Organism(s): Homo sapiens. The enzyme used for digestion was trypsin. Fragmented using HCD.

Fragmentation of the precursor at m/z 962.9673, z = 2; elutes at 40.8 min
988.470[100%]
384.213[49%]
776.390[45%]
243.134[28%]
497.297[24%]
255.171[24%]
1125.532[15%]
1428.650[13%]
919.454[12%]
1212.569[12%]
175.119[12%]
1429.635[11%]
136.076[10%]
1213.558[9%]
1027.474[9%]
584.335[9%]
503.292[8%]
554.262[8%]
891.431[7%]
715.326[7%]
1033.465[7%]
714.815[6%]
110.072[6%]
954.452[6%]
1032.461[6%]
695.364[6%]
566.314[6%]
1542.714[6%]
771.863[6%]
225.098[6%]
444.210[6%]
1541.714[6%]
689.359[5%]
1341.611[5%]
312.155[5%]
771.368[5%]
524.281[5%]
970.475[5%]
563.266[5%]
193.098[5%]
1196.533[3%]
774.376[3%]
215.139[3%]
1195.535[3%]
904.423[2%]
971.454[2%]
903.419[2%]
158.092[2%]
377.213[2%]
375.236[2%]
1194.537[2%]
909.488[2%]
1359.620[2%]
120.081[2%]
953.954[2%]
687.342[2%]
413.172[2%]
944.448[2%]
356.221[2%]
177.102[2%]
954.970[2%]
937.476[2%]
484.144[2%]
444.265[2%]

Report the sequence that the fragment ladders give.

The precursor at m/z 962.9673 with charge 2+ has a neutral mass of 1923.920 Da.

The y ladder begins at 19.018 (water plus a proton) and is read from the C-terminus:
y1 175.119: +156.101 = R
y3 375.236: +200.117 = a gap that could be L/I + S, or T + V
y4 503.292: +128.056 = Q
y? 689.359: +186.067 = a gap that could be W, or A + D, or E + G
y? 776.390: +87.031 = S
y? 891.431: +115.041 = D
y? 988.470: +97.039 = P
y? 1125.532: +137.062 = H
y? 1212.569: +87.037 = S
y? 1341.611: +129.042 = E
y? 1428.650: +87.039 = S
Spacing between the final y ion and MH+: 496.28 = a gap of unknown composition

Stepping through the b ions from the N-terminus, beginning from a proton (1.007):
b? 255.171: +254.164 = a gap of unknown composition
b? 384.213: +129.042 = E
b? 497.297: +113.084 = L/I
b? 584.335: +87.038 = S
b? 937.476: +353.141 = a gap of unknown composition

Putting the steps together: [254.164 Da]ELSESHPDS[186.067 Da]Q[200.117 Da]R. This is not a full sequence. Leu and Ile weigh the same, so both are written L.

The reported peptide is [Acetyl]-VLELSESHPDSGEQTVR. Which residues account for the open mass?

254.164: [Acetyl]-VL, 254.163 by calculation
186.067: GE, 186.064 by calculation
200.117: TV, 200.116 by calculation
Total: 1923.917 Da calculated, 1923.920 Da from the precursor.

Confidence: 99%
Explained peaks: {"110.072": "imm. H", "158.092": "y_1-NH3", "175.119": "y_1", "215.139": "internal LE-CO", "225.098": "internal SH", "243.134": "internal LE", "255.171": "b_2", "356.221": "a_3", "375.236": "y_3", "384.213": "b_3", "497.297": "b_4", "503.292": "y_4", "554.262": "y_10-H2O++", "563.266": "y_10++", "566.314": "b_5-H2O", "584.335": "b_5", "689.359": "y_6", "695.364": "b_6-H2O", "714.815": "y_13++", "771.368": "y_14++", "771.863": "y_14++ isotope", "776.390": "y_7", "891.431": "y_8", "919.454": "b_8-H2O", "937.476": "b_8", "953.954": "parent-H2O++", "954.452": "parent-NH3++", "970.475": "y_9-H2O", "971.454": "y_9-NH3", "988.470": "y_9", "1125.532": "y_10", "1194.537": "y_11-H2O", "1195.535": "y_11-NH3", "1196.533": "y_11-NH3 isotope", "1212.569": "y_11", "1341.611": "y_12", "1428.650": "y_13", "1541.714": "y_14", "1542.714": "y_14 isotope"}